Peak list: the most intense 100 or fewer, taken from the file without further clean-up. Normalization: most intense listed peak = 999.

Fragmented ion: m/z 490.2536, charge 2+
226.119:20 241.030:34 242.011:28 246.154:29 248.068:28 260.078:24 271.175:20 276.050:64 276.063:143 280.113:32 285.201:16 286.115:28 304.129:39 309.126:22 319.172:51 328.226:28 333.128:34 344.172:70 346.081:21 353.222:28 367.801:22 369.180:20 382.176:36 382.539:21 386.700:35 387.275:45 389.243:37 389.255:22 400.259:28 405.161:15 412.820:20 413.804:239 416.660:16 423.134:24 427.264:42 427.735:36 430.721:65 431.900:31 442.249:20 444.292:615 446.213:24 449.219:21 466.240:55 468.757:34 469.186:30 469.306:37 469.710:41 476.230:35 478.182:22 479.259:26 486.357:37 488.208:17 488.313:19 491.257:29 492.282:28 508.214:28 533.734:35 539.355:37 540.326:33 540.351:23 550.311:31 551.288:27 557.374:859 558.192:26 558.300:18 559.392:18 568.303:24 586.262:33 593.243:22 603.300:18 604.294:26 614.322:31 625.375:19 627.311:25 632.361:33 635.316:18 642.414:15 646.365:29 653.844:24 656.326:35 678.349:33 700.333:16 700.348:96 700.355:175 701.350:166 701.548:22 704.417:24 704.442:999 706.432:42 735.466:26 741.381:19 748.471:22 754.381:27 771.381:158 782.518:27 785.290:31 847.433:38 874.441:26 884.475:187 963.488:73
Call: DC(cam)FLGVLR
Reliability: near certain
Modified residues: carbamidomethylation on C2 | Elemental formula: C43H70N12O12S | Calculated mass: 978.4957 Da | Error: -3.1 ppm | Share of listed intensity explained: 45% | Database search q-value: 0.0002 | Protein: PA14 domain-containing protein (Amuc_0084, B2ULE0) | Organism: Akkermansia muciniphila | Measured neutral mass: 978.493 Da | Residues the ladder does not order: D1-C2, V6-R8
Interpreted peaks: y3 = 387.275; y4 = 444.292; y5 = 557.374; y6 = 704.442; b2 = 276.063; b3 = 423.134; b5 = 593.243; y2-NH3 = 271.175; y4-NH3 = 427.264; y5-NH3 = 540.351; y7-NH3 = 847.433; a2 = 248.068

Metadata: Species sampled: Akkermansia muciniphila ATCC BAA-835. Cell pellets lysed in 8 M urea, reduced, FASP alkylation and trypsin digestion, C18 ZipTip desalting; nanoElute C18 (25 cm Aurora) separation on a timsTOF Pro in positive DDA-PASEF mode; spectral counting (NSAF) quantification. The sample: strain: ATCC BAA-835; treatment: monoculture; medium: BHI base medium; material: cell pellet; time: 24 h. The enzyme used for digestion was trypsin. What were the spectra measured on? timsTOF Pro.